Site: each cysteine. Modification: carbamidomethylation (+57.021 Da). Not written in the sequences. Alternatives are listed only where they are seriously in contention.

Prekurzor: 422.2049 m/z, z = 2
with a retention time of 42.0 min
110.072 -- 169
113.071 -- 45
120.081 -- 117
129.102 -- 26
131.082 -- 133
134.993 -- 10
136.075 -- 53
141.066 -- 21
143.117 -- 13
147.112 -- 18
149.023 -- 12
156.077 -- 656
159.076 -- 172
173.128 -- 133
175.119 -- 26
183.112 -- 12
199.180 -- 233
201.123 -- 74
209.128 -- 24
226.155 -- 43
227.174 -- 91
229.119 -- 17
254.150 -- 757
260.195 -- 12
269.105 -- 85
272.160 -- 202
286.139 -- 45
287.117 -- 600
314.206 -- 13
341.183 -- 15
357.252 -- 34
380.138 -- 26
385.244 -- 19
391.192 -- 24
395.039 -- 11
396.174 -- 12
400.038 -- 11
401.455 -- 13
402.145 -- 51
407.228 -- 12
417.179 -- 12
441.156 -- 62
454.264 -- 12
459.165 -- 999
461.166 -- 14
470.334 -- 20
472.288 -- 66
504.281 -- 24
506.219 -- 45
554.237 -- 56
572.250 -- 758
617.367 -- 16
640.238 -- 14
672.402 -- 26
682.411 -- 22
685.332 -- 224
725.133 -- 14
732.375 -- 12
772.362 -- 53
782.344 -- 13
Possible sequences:
  ASLLGDMH, secure, 99%
Mods: none
Elemental formula: C35H58N10O12S
Protein match: RNA-binding protein FXR2 (FXR2, P51116)
Protein positions: 191-198
Residues whose order the peaks leave open: none
Fragment matches: 156.077 = y1, 287.117 = y2, 402.145 = y3, 459.165 = y4, 572.250 = y5, 685.332 = y6, 772.362 = y7, 159.076 = b2, 272.160 = b3, 385.244 = b4, 269.105 = y2-H2O, 441.156 = y4-H2O, 554.237 = y5-H2O, 141.066 = b2-H2O, 254.150 = b3-H2O, 131.082 = a2, 357.252 = a4, 173.128 = SL-CO internal, 183.112 = SL-H2O internal, 199.180 = LL-CO internal, 201.123 = SL internal, 227.174 = LL internal, 286.139 = LGD internal, 314.206 = SLL internal, 417.179 = LGDM internal, 110.072 = imm. H

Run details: The sample was prepared from Homo sapiens. The fragmentation method was HCD.